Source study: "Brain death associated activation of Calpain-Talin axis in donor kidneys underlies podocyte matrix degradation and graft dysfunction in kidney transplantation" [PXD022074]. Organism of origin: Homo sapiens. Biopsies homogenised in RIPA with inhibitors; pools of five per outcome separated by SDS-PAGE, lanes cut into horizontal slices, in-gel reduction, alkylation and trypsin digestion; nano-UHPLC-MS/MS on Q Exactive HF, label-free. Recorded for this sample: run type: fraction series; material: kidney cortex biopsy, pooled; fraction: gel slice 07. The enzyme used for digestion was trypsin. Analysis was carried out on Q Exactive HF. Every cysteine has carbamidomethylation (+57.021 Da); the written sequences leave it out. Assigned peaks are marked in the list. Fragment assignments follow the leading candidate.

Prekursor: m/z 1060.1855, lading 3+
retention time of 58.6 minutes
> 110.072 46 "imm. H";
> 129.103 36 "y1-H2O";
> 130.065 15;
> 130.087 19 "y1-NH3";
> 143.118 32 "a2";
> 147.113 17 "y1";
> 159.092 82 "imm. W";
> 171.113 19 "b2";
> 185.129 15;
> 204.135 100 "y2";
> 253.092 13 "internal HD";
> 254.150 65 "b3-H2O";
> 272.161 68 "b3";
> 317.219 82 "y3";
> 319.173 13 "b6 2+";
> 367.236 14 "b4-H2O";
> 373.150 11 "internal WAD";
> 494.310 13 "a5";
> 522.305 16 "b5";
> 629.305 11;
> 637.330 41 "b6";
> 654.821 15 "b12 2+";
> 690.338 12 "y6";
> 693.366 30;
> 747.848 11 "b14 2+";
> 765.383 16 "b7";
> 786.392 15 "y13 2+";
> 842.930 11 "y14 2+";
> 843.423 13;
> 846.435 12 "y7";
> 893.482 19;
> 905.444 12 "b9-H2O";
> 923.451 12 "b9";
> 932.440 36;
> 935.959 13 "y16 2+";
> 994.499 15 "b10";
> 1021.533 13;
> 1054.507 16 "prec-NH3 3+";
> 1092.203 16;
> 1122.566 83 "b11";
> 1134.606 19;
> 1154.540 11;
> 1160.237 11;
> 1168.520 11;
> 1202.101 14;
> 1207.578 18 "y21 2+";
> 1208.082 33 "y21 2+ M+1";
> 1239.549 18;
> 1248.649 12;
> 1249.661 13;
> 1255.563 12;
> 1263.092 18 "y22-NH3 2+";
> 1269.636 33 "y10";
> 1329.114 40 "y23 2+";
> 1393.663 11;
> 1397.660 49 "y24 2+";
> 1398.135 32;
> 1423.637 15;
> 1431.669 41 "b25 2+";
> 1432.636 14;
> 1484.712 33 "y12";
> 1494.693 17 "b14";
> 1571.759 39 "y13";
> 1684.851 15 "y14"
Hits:
#1 AVTLHDQGTAQWADLSSQFYLREEDIGK 0.99
Molecular formula: C140H212N38O47; Precursor mass error: -0.6 ppm; Share of listed intensity explained: 78%; Bond coverage: 19 of 27; Protein match: Ubiquitin-like modifier-activating enzyme 1 (UBA1, P22314); Location: 98-125; Measured neutral mass: 3177.535 Da